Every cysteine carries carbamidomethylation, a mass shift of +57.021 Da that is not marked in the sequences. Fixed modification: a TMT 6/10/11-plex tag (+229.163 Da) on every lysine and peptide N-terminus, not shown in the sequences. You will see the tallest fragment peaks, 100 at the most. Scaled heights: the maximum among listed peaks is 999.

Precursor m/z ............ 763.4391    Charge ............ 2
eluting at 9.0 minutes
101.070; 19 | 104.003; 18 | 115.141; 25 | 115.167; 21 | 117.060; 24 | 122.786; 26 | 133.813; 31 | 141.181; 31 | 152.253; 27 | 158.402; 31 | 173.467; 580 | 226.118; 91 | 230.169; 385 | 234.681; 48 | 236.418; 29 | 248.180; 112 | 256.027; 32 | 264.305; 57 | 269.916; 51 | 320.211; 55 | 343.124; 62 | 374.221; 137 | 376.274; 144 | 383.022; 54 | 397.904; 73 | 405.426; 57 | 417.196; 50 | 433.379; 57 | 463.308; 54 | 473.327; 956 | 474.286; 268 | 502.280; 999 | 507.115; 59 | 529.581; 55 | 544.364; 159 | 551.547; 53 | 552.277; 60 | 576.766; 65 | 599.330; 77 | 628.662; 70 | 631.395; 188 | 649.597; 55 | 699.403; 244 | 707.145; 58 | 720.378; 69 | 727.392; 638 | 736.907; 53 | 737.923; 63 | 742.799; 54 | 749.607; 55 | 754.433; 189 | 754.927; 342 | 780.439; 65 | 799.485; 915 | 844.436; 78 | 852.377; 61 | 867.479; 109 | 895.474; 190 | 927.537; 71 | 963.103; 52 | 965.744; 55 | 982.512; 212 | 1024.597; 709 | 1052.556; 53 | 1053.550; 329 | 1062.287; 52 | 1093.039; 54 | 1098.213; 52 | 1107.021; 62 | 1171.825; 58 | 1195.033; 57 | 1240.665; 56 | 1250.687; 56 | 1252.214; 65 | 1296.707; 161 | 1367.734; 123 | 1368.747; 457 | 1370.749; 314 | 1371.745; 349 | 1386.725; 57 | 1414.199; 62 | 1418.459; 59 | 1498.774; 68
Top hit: GSQPQPASAPK (confidence 99%)
Mods: only the fixed ones
Molecular formula: C61[13C]8H114N16[15N]2O20
Monoisotopic mass: 1524.8666 Da
Share of listed intensity explained: 58%
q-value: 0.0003
Residues whose order the peaks leave open: G1-S2, P6-A7
Assigned peaks:
- b3, 502.280
- y2, 473.327
- y6, 799.485
- y8, 1024.597
- b5, 727.392
- whole tag, 230.169
- precursor-NH3²⁺, 754.927
- b9, 1053.550
- a3, 474.286
- b8, 982.512
- b7, 895.474
- precursor-H2O²⁺, 754.433
- y4, 631.395
- y3, 544.364
- y1, 376.274
- b2, 374.221
- QP internal, 226.118
- b4, 599.330
- y7, 927.537
- PQPASA internal, 552.277
- Q immonium, 101.070

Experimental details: Sample organism: Thermochaetoides thermophila. Sample conditions: strain: CGMCC 3.17990; material: mycelium; medium: CCM medium; time: 3 days growth; temperature: 30, 50 and 55 °C mixed in one TMT set; fraction: 6. Protein cleavage by trypsin. The fragmentation method was HCD, and the measurements were made on Q Exactive Plus.